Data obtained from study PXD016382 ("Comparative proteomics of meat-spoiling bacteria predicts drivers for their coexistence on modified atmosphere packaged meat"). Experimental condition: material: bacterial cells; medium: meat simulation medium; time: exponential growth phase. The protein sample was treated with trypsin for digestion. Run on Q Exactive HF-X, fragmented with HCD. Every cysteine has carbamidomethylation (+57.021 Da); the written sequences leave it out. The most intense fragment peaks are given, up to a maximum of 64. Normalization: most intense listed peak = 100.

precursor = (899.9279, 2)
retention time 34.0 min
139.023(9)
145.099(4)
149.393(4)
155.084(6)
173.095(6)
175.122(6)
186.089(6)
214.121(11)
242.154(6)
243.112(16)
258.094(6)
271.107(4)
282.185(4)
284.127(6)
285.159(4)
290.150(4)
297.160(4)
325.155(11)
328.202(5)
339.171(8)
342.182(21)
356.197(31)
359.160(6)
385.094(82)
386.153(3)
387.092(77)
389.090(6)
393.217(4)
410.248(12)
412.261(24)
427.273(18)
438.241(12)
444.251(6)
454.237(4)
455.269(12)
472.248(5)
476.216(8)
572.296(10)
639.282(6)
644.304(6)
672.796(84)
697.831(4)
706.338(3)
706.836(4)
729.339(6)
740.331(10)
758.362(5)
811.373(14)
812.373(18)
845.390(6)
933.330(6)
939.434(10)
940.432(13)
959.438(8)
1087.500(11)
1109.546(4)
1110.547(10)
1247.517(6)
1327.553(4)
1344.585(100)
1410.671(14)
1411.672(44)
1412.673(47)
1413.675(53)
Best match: VNAGLPCGANSGECPPAK, almost certain
PTMs: only the fixed ones; Chemical formula: C73H119N23O26S2; Error: +15.2 ppm; Cleavages seen: 10 of 17; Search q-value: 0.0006; Taxon: Carnobacterium maltaromaticum; Measured neutral mass: 1797.841 Da
Fragment annotation: y4+ (412.26), y5+ (572.30), y7+ (758.36), y8+ (845.39), y9+ (959.44), y11+ (1087.50), y13+ (1344.59), y13++ (672.80), y14++ (729.34), b2+ (214.12), b3+ (285.16), b4+ (342.18), b5+ (455.27), y13-NH3+ (1327.55), b4-NH3+ (325.16), b5-NH3+ (438.24), a5+ (427.27), int. AGL (242.15), int. NAG (243.11), int. NAGL (356.20), int. PCGA (386.15)